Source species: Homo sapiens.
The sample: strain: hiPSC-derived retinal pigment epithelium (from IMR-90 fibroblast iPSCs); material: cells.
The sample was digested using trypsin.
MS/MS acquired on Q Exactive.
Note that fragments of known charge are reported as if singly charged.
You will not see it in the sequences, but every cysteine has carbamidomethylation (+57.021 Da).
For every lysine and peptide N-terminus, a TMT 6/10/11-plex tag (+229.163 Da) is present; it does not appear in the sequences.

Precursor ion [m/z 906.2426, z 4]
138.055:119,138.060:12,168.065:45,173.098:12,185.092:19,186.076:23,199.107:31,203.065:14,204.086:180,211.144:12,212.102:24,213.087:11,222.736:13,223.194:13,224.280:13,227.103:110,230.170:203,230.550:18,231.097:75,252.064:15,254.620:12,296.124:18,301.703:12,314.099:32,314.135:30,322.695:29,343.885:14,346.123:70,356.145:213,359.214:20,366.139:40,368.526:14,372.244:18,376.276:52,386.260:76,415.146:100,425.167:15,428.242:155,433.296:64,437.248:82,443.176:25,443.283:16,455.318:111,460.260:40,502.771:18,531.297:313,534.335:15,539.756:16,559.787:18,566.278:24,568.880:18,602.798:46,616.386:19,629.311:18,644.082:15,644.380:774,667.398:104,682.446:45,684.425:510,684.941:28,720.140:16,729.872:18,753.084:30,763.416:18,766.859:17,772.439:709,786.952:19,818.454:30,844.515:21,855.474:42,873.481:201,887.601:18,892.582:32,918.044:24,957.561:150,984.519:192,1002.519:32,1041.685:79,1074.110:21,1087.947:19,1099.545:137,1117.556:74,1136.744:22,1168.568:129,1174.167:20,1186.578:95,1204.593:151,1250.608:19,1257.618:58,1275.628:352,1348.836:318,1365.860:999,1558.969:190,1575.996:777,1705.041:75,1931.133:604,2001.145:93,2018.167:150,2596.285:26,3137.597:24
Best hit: ETAIQTEDSAISESPEEPLPNLKPKPN [high, 99%]
Modified residues: only the fixed ones
Monoisotopic mass: 3620.9394 Da
Precursor error: +0.5 ppm
Explained intensity: 82%
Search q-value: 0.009
Species: Homo sapiens
Residues the ladder does not order: E7-D8, I11-S12, P15-E16, P18-L19, P20-L22, P24-N27
Peak labels:
| m/z | ion |
|---|---|
| 185.092 | internal-SP |
| 199.107 | internal-PE-CO |
| 203.065 | internal-DS |
| 211.144 | internal-PL |
| 212.102 | y2-H2O |
| 213.087 | y2-NH3 |
| 227.103 | internal-PE |
| 230.170 | cleaved tag |
| 231.097 | internal-TE |
| 296.124 | internal-ESP-H2O |
| 314.135 | internal-ESP |
| 346.123 | internal-TED |
| 356.145 | internal-PEE |
| 359.214 | b1 |
| 443.176 | internal-ESPE |
| 455.318 | internal-KP |
| 460.260 | b2 |
| 531.297 | b3 |
| 566.278 | internal-PEEPL |
| 616.386 | a4 |
| 644.380 | b4 |
| 667.398 | y4-NH3 |
| 682.446 | internal-PNLK |
| 684.425 | y4 |
| 772.439 | b5 |
| 844.515 | y11-NH3++ |
| 855.474 | b6-H2O |
| 873.481 | b6 |
| 892.582 | internal-PLPNLK |
| 957.561 | y13-NH3++ |
| 984.519 | b7-H2O |
| 1041.685 | y5 |
| 1074.110 | y15++ |
| 1099.545 | b8-H2O |
| 1117.556 | b8 |
| 1174.167 | y17++ |
| 1186.578 | b9-H2O |
| 1204.593 | b9 |
| 1257.618 | b10-H2O |
| 1275.628 | b10 |
| 1348.836 | y8-NH3 |
| 1365.860 | y8 |
| 1558.969 | y10-NH3 |
| 1575.996 | y10 |
| 1705.041 | y11 |
| 1931.133 | y13 |
| 2001.145 | y14-NH3 |
| 2018.167 | y14 |